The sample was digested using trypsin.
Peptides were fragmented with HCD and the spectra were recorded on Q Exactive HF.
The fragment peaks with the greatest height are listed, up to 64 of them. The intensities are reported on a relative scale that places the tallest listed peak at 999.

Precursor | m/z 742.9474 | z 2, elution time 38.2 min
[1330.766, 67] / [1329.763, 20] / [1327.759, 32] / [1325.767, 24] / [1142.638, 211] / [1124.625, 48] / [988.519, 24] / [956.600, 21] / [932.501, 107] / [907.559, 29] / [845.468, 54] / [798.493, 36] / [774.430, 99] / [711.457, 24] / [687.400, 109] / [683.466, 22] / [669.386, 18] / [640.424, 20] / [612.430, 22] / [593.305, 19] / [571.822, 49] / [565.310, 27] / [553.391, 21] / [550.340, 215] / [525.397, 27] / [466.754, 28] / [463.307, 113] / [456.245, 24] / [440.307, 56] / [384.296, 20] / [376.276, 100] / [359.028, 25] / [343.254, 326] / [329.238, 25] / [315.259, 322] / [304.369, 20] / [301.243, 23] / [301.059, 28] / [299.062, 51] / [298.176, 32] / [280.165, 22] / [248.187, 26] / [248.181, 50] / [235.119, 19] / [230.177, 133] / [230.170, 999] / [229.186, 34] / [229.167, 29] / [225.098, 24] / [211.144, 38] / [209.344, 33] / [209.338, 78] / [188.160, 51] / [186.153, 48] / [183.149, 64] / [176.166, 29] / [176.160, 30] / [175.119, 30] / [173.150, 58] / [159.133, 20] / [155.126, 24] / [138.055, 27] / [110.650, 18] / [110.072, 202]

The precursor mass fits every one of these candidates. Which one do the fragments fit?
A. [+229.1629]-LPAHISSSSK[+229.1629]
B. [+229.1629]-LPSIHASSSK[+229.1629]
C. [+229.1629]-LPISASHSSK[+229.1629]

The answer is C, [+229.1629]-LPISASHSSK[+229.1629].

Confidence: 0.99
Matched peaks: 110.072 (H immonium), 183.149 (int. PI-CO), 211.144 (int. PI), 225.098 (int. SH), 230.170 (whole tag), 280.165 (int. PIS-H2O), 298.176 (int. PIS), 315.259 (a1), 343.254 (b1), 376.276 (y1), 440.307 (b2), 456.245 (int. PISAS), 463.307 (y2), 466.754 (y7^2), 525.397 (a3), 550.340 (y3), 553.391 (b3), 571.822 (y9^2), 593.305 (int. PISASH), 612.430 (a4), 640.424 (b4), 669.386 (y4-H2O), 683.466 (a5), 687.400 (y4), 711.457 (b5), 774.430 (y5), 798.493 (b6), 845.468 (y6), 932.501 (y7), 1124.625 (y9-H2O), 1142.638 (y9)